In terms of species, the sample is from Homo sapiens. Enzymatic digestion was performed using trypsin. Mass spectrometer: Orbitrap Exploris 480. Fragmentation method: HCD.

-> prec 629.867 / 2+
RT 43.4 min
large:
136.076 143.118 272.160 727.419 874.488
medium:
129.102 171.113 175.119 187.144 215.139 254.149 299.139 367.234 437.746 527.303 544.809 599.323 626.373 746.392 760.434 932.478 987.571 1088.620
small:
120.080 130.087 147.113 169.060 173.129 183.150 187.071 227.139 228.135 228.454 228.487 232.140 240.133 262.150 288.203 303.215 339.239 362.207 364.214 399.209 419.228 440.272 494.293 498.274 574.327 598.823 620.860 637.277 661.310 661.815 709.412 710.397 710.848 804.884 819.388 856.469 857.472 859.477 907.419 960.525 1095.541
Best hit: LASLLEGRFPR [very likely]
Modifications: none
Calculated monoisotopic mass: 1257.7194 Da
Explained intensity: 31%
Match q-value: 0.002
Taxon: Homo sapiens
Neutral mass: 1257.719 Da
Stretches of unproven order: L1-S3, L5-F9
Assignments: y7 = 874.488, b3 = 272.160, b3-H2O = 254.149, b9 = 987.571, y7++ = 437.746, b4-H2O = 367.234, y1 = 175.119, imm. F = 120.080, b9++ = 494.293, y7-NH3 = 857.472, p-H2O++ = 620.860, y7-H2O = 856.469